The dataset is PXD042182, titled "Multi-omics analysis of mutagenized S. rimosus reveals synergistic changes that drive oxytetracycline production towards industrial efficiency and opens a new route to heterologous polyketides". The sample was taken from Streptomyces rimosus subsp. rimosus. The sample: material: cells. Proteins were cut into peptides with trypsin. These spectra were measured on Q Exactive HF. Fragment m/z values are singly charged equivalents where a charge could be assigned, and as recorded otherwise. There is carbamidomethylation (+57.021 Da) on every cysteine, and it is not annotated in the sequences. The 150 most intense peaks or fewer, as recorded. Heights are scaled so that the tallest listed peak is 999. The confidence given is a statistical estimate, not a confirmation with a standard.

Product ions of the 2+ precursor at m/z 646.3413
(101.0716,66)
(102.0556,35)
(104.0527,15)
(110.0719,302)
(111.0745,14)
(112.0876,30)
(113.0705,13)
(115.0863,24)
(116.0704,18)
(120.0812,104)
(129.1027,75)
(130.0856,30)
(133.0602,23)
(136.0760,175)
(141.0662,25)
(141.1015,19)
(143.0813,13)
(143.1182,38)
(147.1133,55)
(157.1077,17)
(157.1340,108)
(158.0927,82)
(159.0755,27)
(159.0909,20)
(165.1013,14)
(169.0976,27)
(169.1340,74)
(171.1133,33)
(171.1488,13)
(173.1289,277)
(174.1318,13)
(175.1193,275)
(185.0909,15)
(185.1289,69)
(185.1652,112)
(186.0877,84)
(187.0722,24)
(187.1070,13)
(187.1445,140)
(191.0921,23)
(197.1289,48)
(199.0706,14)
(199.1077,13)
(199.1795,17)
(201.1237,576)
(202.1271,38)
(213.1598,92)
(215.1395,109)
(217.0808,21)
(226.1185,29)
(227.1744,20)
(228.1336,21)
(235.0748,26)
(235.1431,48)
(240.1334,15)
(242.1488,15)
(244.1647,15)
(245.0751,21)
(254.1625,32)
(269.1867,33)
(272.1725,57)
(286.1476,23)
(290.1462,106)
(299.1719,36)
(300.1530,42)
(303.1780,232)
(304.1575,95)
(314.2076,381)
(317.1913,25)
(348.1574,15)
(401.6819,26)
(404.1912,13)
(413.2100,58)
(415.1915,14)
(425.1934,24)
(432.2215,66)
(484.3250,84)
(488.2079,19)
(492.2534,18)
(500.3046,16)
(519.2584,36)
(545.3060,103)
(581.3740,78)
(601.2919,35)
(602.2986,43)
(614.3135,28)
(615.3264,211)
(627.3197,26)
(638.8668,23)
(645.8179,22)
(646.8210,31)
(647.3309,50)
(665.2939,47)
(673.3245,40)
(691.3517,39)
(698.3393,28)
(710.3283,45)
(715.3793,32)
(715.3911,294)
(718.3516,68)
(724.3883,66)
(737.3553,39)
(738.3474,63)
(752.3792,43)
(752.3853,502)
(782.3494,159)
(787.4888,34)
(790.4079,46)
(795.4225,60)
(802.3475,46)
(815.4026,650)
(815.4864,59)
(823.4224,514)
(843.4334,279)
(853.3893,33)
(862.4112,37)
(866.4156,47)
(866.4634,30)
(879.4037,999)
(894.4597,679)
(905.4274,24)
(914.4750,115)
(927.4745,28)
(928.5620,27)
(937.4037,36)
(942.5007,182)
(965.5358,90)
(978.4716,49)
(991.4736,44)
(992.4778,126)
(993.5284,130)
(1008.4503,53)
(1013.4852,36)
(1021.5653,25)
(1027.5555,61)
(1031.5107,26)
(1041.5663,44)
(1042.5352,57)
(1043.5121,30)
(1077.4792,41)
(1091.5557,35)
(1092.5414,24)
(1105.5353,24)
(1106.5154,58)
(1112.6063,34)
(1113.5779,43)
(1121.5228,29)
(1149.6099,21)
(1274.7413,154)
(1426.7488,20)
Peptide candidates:
#1 TVIVPPEM(ox)YAR: high, 99%
Modified residues: oxidation on M8 | Theoretical neutral mass: 1290.6642 Da | Precursor error: +3.0 ppm | Backbone bonds with an ion: 5 of 10 | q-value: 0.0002 | Source protein: Long-chain-fatty-acid--CoA ligase (lcfB1, A0ABY3YSN3) | Observed mass: 1290.668 Da
Fragment assignments: y1 175.1193, y6 782.3494, y7 879.4037, y8 978.4716, y9 1091.5557, b2 201.1237, b3 314.2076, y1-H2O 157.1077, y1-NH3 158.0927, y4-CH4SO 492.2534, y6-CH4SO 718.3516, y7-CH4SO 815.4026, y8-CH4SO 914.4750, y9-CH4SO 1027.5555, a2 173.1289, Imm-E 102.0556, Imm-M 104.0527, Imm-R-NH3 112.0876, Imm-Y 136.0760, a2+i 174.1318, b2+i 202.1271